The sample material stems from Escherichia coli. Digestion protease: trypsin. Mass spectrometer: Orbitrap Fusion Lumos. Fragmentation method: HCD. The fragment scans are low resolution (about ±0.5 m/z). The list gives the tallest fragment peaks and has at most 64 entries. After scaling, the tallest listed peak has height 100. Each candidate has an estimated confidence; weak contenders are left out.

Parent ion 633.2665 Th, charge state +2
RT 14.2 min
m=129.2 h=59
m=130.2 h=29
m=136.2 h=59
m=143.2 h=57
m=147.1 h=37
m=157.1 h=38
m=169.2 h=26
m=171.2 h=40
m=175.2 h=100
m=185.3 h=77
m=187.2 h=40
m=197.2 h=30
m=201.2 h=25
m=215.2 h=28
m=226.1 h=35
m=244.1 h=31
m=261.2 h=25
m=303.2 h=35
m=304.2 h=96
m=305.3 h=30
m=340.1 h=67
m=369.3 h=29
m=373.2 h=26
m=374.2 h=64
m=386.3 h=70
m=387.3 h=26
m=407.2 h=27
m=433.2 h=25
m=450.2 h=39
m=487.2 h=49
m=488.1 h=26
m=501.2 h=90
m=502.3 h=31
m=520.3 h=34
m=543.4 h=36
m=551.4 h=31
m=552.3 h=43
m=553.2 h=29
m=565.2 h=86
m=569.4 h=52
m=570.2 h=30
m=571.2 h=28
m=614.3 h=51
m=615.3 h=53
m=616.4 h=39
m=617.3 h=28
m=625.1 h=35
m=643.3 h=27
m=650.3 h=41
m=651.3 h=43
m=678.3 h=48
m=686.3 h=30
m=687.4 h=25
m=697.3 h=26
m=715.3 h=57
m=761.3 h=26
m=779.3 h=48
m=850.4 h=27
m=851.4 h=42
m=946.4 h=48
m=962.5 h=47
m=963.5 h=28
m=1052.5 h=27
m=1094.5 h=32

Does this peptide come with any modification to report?
Yes. To be listed: cyclisation to pyroglutamate on the N-terminus, oxidation on M4 and oxidation on M9.

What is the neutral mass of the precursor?
That works out to 1264.518 Da: (m/z − 1.00728) × 2.

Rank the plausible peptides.
* [Gln->pyro-Glu]-QNNM[Oxidation]TLDQM[Oxidation]R, 0.99

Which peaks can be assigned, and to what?
175.2 y1
450.2 y3
565.2 y4
678.3 y5
779.3 y6
226.1 b2
340.1 b3
487.2 b4
157.1 y1-H2O
433.2 y3-NH3
761.3 y6-H2O

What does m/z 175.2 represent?
m/z 175.2 is labelled y1, which refers to the last residue (R), charge 1+.